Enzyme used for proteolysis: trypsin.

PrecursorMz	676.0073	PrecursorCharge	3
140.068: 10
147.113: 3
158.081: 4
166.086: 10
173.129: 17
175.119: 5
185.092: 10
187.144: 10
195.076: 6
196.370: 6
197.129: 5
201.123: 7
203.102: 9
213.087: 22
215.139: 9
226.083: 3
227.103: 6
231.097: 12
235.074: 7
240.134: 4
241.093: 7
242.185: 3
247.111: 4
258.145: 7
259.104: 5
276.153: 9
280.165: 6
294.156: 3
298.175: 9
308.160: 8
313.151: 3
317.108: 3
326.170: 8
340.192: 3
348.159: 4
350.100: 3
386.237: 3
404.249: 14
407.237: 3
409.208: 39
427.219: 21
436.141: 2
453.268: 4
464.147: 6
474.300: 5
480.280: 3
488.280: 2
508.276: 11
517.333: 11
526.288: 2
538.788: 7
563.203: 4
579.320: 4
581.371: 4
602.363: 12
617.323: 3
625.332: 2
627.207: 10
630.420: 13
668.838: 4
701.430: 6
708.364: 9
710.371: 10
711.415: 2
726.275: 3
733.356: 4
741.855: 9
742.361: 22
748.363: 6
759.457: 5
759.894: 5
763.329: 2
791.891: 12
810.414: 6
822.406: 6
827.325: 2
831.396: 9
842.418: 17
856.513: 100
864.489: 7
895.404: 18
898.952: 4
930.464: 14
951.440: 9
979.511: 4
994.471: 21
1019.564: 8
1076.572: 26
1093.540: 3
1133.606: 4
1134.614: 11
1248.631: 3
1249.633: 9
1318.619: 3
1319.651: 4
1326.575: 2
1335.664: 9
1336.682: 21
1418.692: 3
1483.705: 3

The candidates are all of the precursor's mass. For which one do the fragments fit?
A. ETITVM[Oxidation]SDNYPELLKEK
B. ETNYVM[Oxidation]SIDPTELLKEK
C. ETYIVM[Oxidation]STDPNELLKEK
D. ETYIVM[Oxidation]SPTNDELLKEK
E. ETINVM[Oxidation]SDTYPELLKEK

Choose A, ETITVM[Oxidation]SDNYPELLKEK. Ion types: b and y; matched: 13 for A, 9 for B, 7 for C, 7 for D and 9 for E.

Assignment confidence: 0.99
Ions assigned: 147.113 y1, 276.153 y2, 404.249 y3, 517.333 y4, 630.420 y5, 759.457 y6, 856.513 y7, 1019.564 y8, 1133.606 y9, 1248.631 y10, 1335.664 y11, 741.855 y12^2+, 231.097 b2, 258.145 y2-H2O, 386.237 y3-H2O, 733.356 y12-NH3^2+, 213.087 b2-H2O, 326.170 b3-H2O, 427.219 b4-H2O, 526.288 b5-H2O, 203.102 a2, 317.108 SDN internal, 348.159 TVM[Oxidation] internal, 350.100 M[Oxidation]SD internal, 453.268 PELL internal
Apparently also in the isolation window: HGVITAENEPDYVQIVSR, 3+, precursor 676.35. Ions: 175.119 y1, 294.156 b3, 407.237 b4, 474.300 y4, 579.320 b6, 602.363 y5, 701.430 y6, 708.364 b7, 822.406 b8, 864.489 y7, 979.511 y8, 1076.572 y9, 1319.651 y11